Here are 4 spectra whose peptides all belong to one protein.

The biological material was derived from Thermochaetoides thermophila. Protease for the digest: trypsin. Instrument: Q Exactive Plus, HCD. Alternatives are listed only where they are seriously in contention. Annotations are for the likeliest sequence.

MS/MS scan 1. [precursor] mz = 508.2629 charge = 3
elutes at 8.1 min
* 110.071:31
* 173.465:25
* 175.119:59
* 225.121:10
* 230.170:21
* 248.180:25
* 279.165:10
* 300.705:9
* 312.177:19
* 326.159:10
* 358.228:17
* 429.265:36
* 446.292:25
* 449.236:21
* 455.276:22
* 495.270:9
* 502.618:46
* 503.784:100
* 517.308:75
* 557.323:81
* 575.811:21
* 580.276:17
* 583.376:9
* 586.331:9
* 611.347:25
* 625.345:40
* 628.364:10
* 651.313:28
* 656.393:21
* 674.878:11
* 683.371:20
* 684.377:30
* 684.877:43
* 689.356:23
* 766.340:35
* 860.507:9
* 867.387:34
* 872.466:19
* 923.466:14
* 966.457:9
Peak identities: {"y1": 175.119, "y2": 312.177, "y3": 449.236, "y3^2": 225.121, "y4": 580.276, "y5": 651.313, "y5^2": 326.159, "y6": 766.340, "y7": 867.387, "y8": 966.457, "b1": 358.228, "b2": 429.265, "b3": 557.323, "b4": 656.393, "b6": 872.466, "immonium H": 110.071, "intact tag": 230.170}
Best hit: (tmt)-QAQVTDAMHHR, firm

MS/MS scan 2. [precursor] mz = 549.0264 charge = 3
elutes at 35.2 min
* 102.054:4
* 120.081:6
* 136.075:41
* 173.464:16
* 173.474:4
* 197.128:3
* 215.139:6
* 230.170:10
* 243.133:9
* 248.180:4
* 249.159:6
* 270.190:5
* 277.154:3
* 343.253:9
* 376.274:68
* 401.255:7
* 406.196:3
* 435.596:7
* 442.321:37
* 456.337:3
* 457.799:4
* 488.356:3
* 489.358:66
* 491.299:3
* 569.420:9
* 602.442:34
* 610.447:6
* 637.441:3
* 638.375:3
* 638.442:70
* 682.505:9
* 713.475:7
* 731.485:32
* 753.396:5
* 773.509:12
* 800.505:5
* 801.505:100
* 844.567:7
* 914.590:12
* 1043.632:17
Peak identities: {"y1": 376.274, "y2": 489.358, "y3": 602.442, "y4": 731.485, "y5": 844.567, "b1": 343.253, "b2": 442.321, "b4": 638.442, "b5": 801.505, "b6": 914.590, "b7": 1043.632, "y4-H2O": 713.475, "a4": 610.447, "a5": 773.509, "int(VP)": 197.128, "int(IE-CO)": 215.139, "int(IE)": 243.133, "int(YI-CO)": 249.159, "int(YI)": 277.154, "int(YIE)": 406.196, "immonium E": 102.054, "immonium Y": 136.075, "intact tag": 230.170}
Best hit: (tmt)-LVPVYIELLK(tmt), firm

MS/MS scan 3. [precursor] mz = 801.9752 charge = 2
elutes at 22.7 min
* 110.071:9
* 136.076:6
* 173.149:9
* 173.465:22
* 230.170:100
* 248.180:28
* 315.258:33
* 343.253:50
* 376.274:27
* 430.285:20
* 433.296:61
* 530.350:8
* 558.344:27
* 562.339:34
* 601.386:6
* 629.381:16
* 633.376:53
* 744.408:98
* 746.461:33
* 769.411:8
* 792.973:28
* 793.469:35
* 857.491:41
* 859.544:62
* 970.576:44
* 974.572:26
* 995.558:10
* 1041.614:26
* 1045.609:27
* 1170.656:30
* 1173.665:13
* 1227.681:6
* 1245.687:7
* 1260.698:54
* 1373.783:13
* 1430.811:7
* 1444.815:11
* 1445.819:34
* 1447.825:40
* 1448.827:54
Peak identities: {"y1": 376.274, "y2": 433.296, "y3": 562.339, "y4": 633.376, "y5": 746.461, "y6": 859.544, "y7": 974.572, "y8": 1045.609, "y9": 1173.665, "y10": 1260.698, "b1": 343.253, "b2": 430.285, "b3": 558.344, "b4": 629.381, "b5": 744.408, "b6": 857.491, "b7": 970.576, "b8": 1041.614, "b9": 1170.656, "b10": 1227.681, "a1": 315.258, "a3": 530.350, "a4": 601.386, "precursor-H2O^2": 792.973, "precursor-NH3^2": 793.469, "intact tag": 230.170}
Best hit: (tmt)-ISQADLLAEGK(tmt), firm

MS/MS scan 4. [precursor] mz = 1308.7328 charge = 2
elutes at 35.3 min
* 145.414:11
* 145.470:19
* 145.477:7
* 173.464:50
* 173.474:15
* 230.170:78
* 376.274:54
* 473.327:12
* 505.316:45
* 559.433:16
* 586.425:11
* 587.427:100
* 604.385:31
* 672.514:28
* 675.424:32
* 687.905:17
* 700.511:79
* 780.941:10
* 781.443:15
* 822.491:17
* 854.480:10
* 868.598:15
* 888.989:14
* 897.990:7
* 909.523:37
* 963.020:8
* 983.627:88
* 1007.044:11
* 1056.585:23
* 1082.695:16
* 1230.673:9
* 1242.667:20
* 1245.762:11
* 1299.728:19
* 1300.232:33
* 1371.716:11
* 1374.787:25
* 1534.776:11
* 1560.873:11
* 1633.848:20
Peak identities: {"y1": 376.274, "y2": 505.316, "y3": 604.385, "y4": 675.424, "y5": 822.491, "y6": 909.523, "y7": 1056.585, "y8": 1242.667, "y9": 1371.716, "y10": 1534.776, "y11": 1633.848, "b1": 587.427, "b2": 700.511, "b4": 868.598, "b5": 983.627, "b6": 1082.695, "b7": 1245.762, "b8": 1374.787, "b8^2": 687.905, "b9": 1560.873, "b9^2": 780.941, "b10^2": 854.480, "b11^2": 897.990, "b13^2": 1007.044, "b11-H2O^2": 888.989, "b12-NH3^2": 963.020, "a1": 559.433, "a2": 672.514, "precursor-H2O^2": 1299.728, "precursor-NH3^2": 1300.232, "intact tag": 230.170, "b9^2 iso1": 781.443}
Best hit: (tmt)-K(tmt)LPADVYEWFSFAVEK(tmt), firm

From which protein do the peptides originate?
5-methyltetrahydropteroyltriglutamate--homocysteine S-methyltransferase (CTHT_0023250, G0S4R4, Chaetomium thermophilum).

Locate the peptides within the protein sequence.
ISQADLLAEGK (30-40), LVPVYIELLK (187-196), KLPADVYEWFSFAVEK (345-360), QAQVTDAMHHR (406-416).

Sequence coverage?
They cover 6% of the protein, 48 of its 769 residues.